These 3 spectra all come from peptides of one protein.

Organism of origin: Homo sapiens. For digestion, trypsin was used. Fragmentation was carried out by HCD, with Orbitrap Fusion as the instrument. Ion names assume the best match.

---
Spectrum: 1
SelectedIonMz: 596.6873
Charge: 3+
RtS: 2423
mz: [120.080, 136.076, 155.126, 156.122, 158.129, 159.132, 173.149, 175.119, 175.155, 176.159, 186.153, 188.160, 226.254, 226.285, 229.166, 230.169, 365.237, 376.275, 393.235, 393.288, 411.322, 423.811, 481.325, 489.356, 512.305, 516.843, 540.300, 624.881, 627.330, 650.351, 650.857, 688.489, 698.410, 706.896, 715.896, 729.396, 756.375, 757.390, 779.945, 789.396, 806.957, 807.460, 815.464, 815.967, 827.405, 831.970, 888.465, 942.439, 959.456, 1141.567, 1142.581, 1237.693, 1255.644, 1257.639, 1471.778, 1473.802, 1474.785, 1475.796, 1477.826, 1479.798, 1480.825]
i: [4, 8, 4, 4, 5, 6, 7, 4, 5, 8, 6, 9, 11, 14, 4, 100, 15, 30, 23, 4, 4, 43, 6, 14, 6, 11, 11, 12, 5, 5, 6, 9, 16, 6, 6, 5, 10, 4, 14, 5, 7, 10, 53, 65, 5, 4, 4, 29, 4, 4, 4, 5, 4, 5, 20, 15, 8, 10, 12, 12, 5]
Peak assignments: 230.169 -> intact tag | 423.811 -> y3 2+ | 376.275 -> y1 | 942.439 -> b6 | 393.235 -> b1 | 698.410 -> y8 2+ | 365.237 -> a1 | 489.356 -> y2 | 624.881 -> y7 2+ | 516.843 -> y5 2+ | 540.300 -> b2 | 756.375 -> b4 | 136.076 -> imm Y | 650.857 -> b7 2+ isotope | 706.896 -> b8 2+ | 481.325 -> y4 2+ | 512.305 -> a2 | 627.330 -> b3 | 827.405 -> b5 | 650.351 -> b7 2+ | 120.080 -> imm F
Likeliest peptide: [TMT6plex]-YFSEADK[TMT6plex]IK[TMT6plex]
Match confidence: almost certain, 99%

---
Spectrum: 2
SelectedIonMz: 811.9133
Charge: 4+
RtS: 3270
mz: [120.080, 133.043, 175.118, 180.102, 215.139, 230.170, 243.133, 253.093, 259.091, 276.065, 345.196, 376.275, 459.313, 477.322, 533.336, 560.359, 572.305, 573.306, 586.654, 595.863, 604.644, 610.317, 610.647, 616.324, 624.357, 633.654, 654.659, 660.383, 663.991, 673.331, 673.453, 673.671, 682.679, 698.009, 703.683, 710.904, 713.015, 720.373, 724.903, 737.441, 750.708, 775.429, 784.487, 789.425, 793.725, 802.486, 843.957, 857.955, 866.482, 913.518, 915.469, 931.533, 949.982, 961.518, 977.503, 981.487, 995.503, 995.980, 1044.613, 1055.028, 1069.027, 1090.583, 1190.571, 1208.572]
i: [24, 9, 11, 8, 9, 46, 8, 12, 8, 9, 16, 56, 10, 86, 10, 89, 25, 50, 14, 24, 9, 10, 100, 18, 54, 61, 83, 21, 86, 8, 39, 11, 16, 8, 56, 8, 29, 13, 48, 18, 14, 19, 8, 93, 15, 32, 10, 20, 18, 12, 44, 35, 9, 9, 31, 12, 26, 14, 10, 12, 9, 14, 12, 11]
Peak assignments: 610.647 -> b11 3+ | 789.425 -> b9 2+ | 560.359 -> y3-CH4SO | 663.991 -> b12 3+ | 477.322 -> y2 | 376.275 -> y1 | 624.357 -> y3 | 573.306 -> b3 | 724.903 -> b8 2+ | 230.170 -> intact tag | 915.469 -> b11 2+ | 931.533 -> y6-CH4SO | 802.486 -> y5-CH4SO | 713.015 -> b13 3+ | 572.305 -> b10 3+ | 120.080 -> imm F | 595.863 -> b6 2+ | 660.383 -> b7 2+ | 857.955 -> b10 2+ | 866.482 -> y5 | 737.441 -> y4 | 345.196 -> b1 | 793.725 -> b15 3+ | 750.708 -> b14 3+ | 720.373 -> b4 | 253.093 -> int. HD | 459.313 -> y2-H2O | 1044.613 -> y7-CH4SO | 215.139 -> int. LE-CO | 276.065 -> int. DC[Carbamidomethyl] | 133.043 -> imm C(cam) | 259.091 -> int. EE | 243.133 -> int. LE
Likeliest peptide: [TMT6plex]-DIDFLK[TMT6plex]EEEHDC[Carbamidomethyl]FLEEIM[Oxidation]TK[TMT6plex]
Match confidence: almost certain, 99%

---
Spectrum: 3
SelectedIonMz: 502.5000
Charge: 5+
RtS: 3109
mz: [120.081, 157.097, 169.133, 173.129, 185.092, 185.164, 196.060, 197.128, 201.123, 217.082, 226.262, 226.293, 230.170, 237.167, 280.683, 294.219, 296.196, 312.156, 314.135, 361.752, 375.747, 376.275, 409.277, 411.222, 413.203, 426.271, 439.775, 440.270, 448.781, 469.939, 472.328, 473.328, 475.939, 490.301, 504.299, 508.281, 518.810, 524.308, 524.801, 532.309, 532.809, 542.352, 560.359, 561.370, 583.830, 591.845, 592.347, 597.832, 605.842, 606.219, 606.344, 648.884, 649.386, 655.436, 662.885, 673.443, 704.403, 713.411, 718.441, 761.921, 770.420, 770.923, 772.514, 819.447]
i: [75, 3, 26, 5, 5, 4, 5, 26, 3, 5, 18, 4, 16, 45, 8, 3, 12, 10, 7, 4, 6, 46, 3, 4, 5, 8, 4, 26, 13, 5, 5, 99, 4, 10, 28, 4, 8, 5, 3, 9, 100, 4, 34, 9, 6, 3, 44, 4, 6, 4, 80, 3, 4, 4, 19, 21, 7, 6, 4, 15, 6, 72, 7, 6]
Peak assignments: 532.809 -> b5 2+ | 473.328 -> y2 | 606.344 -> b6 2+ | 120.081 -> imm F | 770.923 -> b9 2+ | 376.275 -> y1 | 237.167 -> y2 2+ | 560.359 -> y3 | 504.299 -> b4 2+ | 197.128 -> int. PV | 169.133 -> int. PV-CO | 440.270 -> b3 2+ | 673.443 -> y4 | 662.885 -> b7 2+ | 230.170 -> intact tag | 761.921 -> b9-H2O 2+ | 296.196 -> int. PVV | 312.156 -> int. DPV | 280.683 -> y3 2+ | 772.514 -> y5 | 314.135 -> int. TDP | 704.403 -> b8-H2O 2+ | 713.411 -> b8 2+ | 819.447 -> b10 2+ | 375.747 -> b2 2+ | 413.203 -> int. TDPV | 217.082 -> int. TD | 173.129 -> int. LS-CO | 185.092 -> int. SP | 655.436 -> y4-H2O | 542.352 -> y3-H2O | 597.832 -> b6-NH3 2+ | 411.222 -> int. DPVV | 409.277 -> int. PVVL | 157.097 -> int. SP-CO | 294.219 -> b1 2+ | 201.123 -> int. LS
Likeliest peptide: [TMT6plex]-K[TMT6plex]YEQGFITDPVVLSPK[TMT6plex]
Match confidence: almost certain, 99%

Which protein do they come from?
Inosine-5'-monophosphate dehydrogenase 2 (IMPDH2, P12268).

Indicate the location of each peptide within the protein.
KYEQGFITDPVVLSPK (109-124), DIDFLKEEEHDCFLEEIMTK (162-181), YFSEADKIK (430-438).

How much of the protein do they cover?
Of 514 residues, they cover 45 (9%).